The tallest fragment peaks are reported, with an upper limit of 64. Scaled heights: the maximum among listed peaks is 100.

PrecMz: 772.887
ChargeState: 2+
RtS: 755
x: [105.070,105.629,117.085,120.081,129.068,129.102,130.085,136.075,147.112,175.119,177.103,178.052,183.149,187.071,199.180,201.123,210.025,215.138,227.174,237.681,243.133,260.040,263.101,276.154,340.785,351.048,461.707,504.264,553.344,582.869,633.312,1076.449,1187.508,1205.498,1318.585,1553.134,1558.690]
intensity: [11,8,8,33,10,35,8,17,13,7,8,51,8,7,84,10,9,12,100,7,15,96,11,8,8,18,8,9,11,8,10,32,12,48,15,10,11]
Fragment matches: 129.102 (y1-H2O) | 130.085 (y1-NH3) | 147.112 (y1) | 199.180 (a2) | 227.174 (b2) | 276.154 (y2) | 504.264 (y4) | 633.312 (y5) | 1187.508 (y10-H2O) | 1318.585 (y11)
Interpretation: ILIEGEEQELDEK (0.99)
Chemical formula: C66H109N15O27; Calculated monoisotopic mass: 1543.7617 Da; Matched intensity: 38%; Bonds covered: 5 of 12; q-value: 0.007; Protein: P-type ATPase (DDB_G0267924, Q55FW3); Location: 614-626; Taxon: Dictyostelium discoideum; Stretches of unproven order: I3-Q8, L10-D11

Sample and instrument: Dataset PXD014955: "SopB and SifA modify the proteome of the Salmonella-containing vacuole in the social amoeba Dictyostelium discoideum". Organisms in this study: Dictyostelium discoideum and Salmonella enterica subsp. enterica serovar Typhimurium str. 14028S. The study asks how the Salmonella Typhimurium effectors SopB and SifA remodel the Salmonella-containing vacuole in the amoeba Dictyostelium discoideum. Fractions enriched in the vacuoles were isolated from amoebae infected with wild-type, sopB or sifA bacteria and analysed by gel-fractionated shotgun proteomics. The sample was digested using trypsin. MS/MS on Q Exactive, fragmentation by HCD.